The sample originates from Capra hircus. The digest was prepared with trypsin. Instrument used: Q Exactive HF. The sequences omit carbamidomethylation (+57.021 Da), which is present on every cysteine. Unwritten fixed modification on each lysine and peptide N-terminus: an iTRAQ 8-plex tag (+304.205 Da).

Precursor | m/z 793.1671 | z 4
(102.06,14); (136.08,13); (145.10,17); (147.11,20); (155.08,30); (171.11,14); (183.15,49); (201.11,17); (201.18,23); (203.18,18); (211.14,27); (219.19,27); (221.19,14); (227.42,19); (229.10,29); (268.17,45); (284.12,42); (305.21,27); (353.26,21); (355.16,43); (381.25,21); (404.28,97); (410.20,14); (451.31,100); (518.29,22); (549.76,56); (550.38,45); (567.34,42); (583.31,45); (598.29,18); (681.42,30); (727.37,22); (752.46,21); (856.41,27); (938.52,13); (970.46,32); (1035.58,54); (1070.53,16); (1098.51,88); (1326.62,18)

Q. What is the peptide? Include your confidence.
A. VYCENQPMLPIGLSDIPGEAMVK
Posterior probability: 99%

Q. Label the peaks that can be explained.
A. imm. E at 102.06; imm. Y at 136.08; int(PG) at 155.08; int(IG) at 171.11; int(LP-CO) at 183.15; int(PM-CO) at 201.11; int(LP) at 211.14; int(PM) at 229.10; int(PIG) at 268.17; int(PGE) at 284.12; int(PGEA) at 355.16; int(LPIG) at 381.25; b1 at 404.28; y1 at 451.31; y7^2 at 518.29; y2 at 550.38; b2 at 567.34; int(PIGLSD) at 583.31; y3 at 681.42; b3 at 727.37; y4 at 752.46; b4 at 856.41; y6 at 938.52; b5 at 970.46; y7 at 1035.58; b6 at 1098.51; b8 at 1326.62

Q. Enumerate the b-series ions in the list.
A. b1, b2, b3, b4, b5, b6 and b8.

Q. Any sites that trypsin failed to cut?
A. Missed sites: 0.